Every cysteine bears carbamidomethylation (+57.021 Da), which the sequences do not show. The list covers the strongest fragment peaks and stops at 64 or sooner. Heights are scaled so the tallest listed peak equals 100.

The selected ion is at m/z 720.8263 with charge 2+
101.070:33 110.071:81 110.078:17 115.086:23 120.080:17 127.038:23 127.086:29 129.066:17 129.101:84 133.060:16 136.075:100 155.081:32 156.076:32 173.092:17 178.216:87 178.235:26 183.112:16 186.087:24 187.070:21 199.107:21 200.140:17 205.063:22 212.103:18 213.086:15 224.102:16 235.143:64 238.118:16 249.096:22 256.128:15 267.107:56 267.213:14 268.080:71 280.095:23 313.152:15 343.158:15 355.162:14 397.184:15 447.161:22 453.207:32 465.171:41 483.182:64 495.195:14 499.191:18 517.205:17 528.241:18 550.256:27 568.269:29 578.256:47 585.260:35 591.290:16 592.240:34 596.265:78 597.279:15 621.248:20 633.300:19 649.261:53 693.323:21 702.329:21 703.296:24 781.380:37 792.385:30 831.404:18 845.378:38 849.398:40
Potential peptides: {"EHTDLPVGPTGGM(ox)GG": "very strong, 99%"}
Formula: C59H93N17O23S | Mass error: +2.0 ppm | Bonds covered: 8 of 14 | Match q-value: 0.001 | Measured neutral mass: 1439.638 Da | Order not fixed by the main ion series: E1-H2, T3-D4, P9-G12
Identified fragments: 110.07 -> immonium H, 133.06 -> y2, 238.12 -> int(GPT-H2O), 249.10 -> b2-H2O, 256.13 -> int(GPT), 267.11 -> b2, 280.10 -> y3, 313.15 -> int(GPTG), 465.17 -> b4-H2O, 483.18 -> b4, 517.21 -> int(PTGGM(ox)G), 528.24 -> y7-CH4SO, 568.27 -> a5, 578.26 -> b5-H2O, 585.26 -> y8-CH4SO, 592.24 -> y7, 596.27 -> b5, 649.26 -> y8, 693.32 -> b6, 781.38 -> y10-CH4SO, 792.39 -> b7, 831.40 -> b8-H2O, 845.38 -> y10, 849.40 -> b8

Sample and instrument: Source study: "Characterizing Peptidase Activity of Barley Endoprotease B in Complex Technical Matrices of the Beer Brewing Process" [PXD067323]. Organisms in this study: Hordeum vulgare subsp. vulgare and Komagataella phaffii. Proteolytic digestion was not part of the sample preparation. Tandem mass spectra were obtained on Orbitrap Fusion Lumos by means of HCD fragmentation.